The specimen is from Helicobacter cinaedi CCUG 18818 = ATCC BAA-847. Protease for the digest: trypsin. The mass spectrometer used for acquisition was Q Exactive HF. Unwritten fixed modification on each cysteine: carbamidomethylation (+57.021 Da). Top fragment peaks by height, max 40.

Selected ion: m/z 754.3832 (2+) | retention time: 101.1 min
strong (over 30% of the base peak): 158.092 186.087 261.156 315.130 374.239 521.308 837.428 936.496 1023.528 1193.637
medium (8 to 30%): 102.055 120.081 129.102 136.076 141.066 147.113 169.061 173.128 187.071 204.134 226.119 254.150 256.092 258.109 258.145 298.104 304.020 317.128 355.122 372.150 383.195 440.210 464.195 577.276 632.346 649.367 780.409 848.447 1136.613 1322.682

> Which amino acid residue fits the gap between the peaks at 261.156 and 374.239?
For a gap of 113.083, the match is leucine or isoleucine (L/I), with residue mass 113.084.

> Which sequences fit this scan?
NAEGLSVGMQFIGGK, probability 0.99

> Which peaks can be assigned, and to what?
102.055 (immonium E); 120.081 (immonium F); 129.102 (y1-H2O); 147.113 (y1); 158.092 (a2); 169.061 (b2-NH3); 186.087 (b2); 187.071 (int(EG)); 204.134 (y2); 258.109 (int(AEG)); 258.145 (int(GLS)); 261.156 (y3); 298.104 (b3-NH3); 315.130 (b3); 317.128 (int(GMQ)); 355.122 (b4-NH3); 372.150 (b4); 374.239 (y4); 464.195 (int(GMQF)); 521.308 (y5); 632.346 (y6-NH3); 649.367 (y6); 780.409 (y7); 837.428 (y8); 936.496 (y9); 1023.528 (y10); 1136.613 (y11); 1193.637 (y12); 1322.682 (y13)

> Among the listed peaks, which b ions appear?
b2, b3 and b4.

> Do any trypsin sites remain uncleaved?
It has none.

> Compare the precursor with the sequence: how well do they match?
Calculated m/z: 754.3823; error: +1.2 ppm.

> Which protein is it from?
Glutamyl-tRNA(Gln) amidotransferase subunit A (gatA, A0AAI8MKQ4), residues 415 to 429.